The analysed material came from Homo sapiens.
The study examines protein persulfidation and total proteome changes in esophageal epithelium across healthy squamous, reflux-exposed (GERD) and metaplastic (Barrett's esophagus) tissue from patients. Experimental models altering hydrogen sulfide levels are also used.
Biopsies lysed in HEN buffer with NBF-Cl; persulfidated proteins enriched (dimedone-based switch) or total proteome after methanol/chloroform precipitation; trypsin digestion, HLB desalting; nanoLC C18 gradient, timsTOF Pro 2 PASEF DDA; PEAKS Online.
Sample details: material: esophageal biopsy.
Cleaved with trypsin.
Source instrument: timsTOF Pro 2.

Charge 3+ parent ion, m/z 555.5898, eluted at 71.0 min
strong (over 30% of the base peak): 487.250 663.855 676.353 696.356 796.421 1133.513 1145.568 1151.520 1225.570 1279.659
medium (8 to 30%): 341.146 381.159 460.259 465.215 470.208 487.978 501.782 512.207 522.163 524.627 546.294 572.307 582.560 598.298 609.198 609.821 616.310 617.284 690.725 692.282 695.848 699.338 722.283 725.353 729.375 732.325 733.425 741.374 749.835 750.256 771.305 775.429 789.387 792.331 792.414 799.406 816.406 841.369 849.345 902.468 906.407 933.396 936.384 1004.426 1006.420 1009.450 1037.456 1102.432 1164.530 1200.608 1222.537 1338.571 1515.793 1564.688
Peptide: VDIDAPDVSIEGPDAK with an aluminium ion in place of three protons (+23.958 Da) (unlocalised)
Reliability: tentative, 40%
Explained peaks: [(487.250, "y5+"), (729.375, "y7+"), (816.406, "y8+"), (1151.520, "y11+"), (1222.537, "y12+"), (849.345, "b8+"), (936.384, "b9+"), (1133.513, "y11-H2O+"), (341.146, "internal-GPDA")]